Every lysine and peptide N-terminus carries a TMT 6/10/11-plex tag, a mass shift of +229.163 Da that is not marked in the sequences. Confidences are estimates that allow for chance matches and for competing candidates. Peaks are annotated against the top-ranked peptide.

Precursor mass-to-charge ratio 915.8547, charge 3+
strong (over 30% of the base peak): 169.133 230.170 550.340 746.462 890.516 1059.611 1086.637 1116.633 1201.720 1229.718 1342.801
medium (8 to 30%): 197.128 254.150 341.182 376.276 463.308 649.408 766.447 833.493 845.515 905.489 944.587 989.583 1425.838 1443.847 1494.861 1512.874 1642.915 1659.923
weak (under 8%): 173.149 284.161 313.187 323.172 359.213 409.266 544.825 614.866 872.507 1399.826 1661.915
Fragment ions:
ion	m/z
b5	1059.611
y5	746.462
b7	1229.718
b6	1116.633
a7	1201.720
y3	550.340
b8	1342.801
y7	890.516
tag ion	230.170
int PV-CO	169.133
y9	1086.637
y2	463.308
b3	845.515
y1	376.276
b9-H2O	1425.838
b9	1443.847
int PV	197.128
b10-H2O	1512.874
int PVGS	341.182
y6	833.493
b11	1659.923
y4	649.408
y8	989.583
b4	944.587
int PVG	254.150
int SPV	284.161
y7-H2O	872.507
b1	359.213
Top hit: EKEVDGLLTSEPVGSPVSSK, probability 0.99
Elemental formula: C112[13C]12H208N25[15N]3O40 | Calculated monoisotopic mass: 2744.5416 Da | From protein: Ataxin 2 like (ATXN2L, A0A8C0R9B6) | Protein's organism: Canis lupus | Observed mass: 2744.542 Da

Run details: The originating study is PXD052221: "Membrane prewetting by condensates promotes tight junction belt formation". Source species: Canis lupus familiaris. Experimental condition: strain: MDCK-II. Proteins were cut into peptides with trypsin. Instrument: Orbitrap Fusion Lumos.